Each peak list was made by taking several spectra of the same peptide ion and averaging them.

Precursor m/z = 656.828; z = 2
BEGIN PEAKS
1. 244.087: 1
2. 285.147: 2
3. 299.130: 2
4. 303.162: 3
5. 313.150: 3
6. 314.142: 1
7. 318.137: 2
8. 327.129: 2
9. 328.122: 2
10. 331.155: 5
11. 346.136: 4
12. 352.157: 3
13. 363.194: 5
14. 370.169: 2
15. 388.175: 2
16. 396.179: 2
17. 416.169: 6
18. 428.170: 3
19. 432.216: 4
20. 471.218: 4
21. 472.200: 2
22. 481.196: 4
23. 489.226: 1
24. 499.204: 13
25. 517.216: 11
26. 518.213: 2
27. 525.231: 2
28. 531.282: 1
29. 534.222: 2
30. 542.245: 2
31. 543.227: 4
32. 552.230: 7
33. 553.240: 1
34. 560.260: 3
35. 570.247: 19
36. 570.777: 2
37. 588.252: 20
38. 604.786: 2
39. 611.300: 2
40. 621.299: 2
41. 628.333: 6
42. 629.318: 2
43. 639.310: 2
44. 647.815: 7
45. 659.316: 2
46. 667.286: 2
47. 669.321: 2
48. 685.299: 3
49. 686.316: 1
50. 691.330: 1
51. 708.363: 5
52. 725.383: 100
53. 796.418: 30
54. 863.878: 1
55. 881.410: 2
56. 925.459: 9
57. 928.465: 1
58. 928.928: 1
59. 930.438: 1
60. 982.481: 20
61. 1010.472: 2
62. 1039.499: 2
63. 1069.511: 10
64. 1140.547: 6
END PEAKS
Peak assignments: 303.162 = a4, 331.155 = b4, 363.194 = y6^2, 370.169 = b5-H2O, 388.175 = b5, 432.216 = y3, 489.226 = a6, 499.204 = b6-H2O, 517.216 = b6, 518.213 = b6 iso1, 531.282 = y4, 560.260 = a7, 570.247 = b7-H2O, 570.777 = y11^2, 588.252 = b7, 611.300 = y5-NH3, 621.299 = y12^2, 628.333 = y5, 647.815 = precursor-H2O^2, 685.299 = b8, 708.363 = y6-NH3, 725.383 = y6, 796.418 = y7, 925.459 = y8, 982.481 = y9, 1010.472 = b11, 1069.511 = y10, 1140.547 = y11
Suggested sequence: ATASGEAPPVEQR, probability 0.99
Mods: none
Calculated mass: 1311.6419 Da
Bonds covered: 11 of 12

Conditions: The biological material was derived from Zea mays. Peptide fragmentation: CID.